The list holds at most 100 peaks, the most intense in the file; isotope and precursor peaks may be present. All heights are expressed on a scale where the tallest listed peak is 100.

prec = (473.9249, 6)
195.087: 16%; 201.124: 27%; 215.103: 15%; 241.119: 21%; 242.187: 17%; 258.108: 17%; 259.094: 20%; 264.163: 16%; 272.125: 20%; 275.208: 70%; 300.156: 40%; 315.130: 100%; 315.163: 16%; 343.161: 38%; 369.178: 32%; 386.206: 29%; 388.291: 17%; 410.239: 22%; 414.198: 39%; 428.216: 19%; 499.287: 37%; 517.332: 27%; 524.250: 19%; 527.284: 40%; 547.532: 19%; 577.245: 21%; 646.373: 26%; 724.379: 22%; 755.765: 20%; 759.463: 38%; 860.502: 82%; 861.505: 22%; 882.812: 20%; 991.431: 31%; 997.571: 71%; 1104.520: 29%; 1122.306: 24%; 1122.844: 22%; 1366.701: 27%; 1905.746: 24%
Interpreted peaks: 275.208 y2 +KK, 388.291 y3 +I, 517.332 y4 +E, 646.373 y5 +E, 759.463 y6 +L, 860.502 y7 +T, 997.571 y8 +H, 499.287 y8^2, 343.161 b4, 414.198 b5 +A, 527.284 b6 +L, 315.163 a4, 386.206 a5, 195.087 HG internal, 215.103 VD internal, 242.187 IK internal, 259.094 EE internal, 272.125 GVD internal, 300.156 DAL internal, 861.505 y7 M+1
Putative peptide: AGVDALVLDSAHGHSANILHTLEEIKK
Probability: 90%
Formula: C124H204N36O40; Precursor error: +0.8 ppm; Bond coverage: 10 of 26; Protein: Inosine-5'-monophosphate dehydrogenase (guaB, P56088); Protein's organism: Helicobacter pylori; Observed mass: 2837.506 Da; Residues whose order the peaks leave open: A1-D4, V7-L19

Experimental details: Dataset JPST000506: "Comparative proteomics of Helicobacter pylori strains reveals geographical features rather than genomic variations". Enzyme used for proteolysis: trypsin.